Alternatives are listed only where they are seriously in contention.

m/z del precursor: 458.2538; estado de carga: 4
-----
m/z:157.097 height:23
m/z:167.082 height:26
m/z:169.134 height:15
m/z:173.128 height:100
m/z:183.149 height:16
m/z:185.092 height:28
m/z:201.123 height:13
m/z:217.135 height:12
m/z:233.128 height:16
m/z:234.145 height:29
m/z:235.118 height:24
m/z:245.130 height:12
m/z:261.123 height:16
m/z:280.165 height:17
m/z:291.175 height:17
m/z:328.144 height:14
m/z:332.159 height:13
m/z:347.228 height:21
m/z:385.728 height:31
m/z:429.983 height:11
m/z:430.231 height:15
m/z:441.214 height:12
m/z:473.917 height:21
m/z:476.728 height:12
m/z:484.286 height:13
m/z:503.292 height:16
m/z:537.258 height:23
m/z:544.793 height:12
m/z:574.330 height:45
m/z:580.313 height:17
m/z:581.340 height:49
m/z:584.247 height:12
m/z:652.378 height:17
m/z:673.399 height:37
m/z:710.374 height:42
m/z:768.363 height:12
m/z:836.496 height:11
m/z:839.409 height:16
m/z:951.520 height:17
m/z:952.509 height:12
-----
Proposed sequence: LPSLPYAHDALAPHISK [confident]
Modified residues: none | Calculated mass: 1828.9836 Da | Precursor mass error: +1.4 ppm | Bonds covered: 11 of 16 | Protein match: Superoxide dismutase (sodB, Q1LR01) | Position in protein: 5-21 | Species: Cupriavidus metallidurans | Neutral mass: 1828.986 Da | Stretches of unproven order: P2-L4, P5-Y6, A10-L11, S16-K17
Peak identities:
* 581.340 = y5
* 710.374 = y13^2
* 234.145 = y2
* 347.228 = y3
* 473.917 = y13^3
* 951.520 = y9
* 280.165 = b3-H2O
* 291.175 = y5^2
* 652.378 = y6
* 580.313 = y11^2
* 183.149 = a2
* 430.231 = y16^4+i
* 484.286 = y4
* 332.159 = internal PYA
* 584.247 = internal PYAHD
* 544.793 = y10^2
* 836.496 = y8
* 429.983 = y16^4

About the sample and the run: Sample from Cupriavidus metallidurans CH34. Sample details: medium: Tris-buffered mineral salt medium with sodium gluconate. The enzyme used for digestion was trypsin. Fragmentation by HCD; spectra measured on Orbitrap Exploris 480.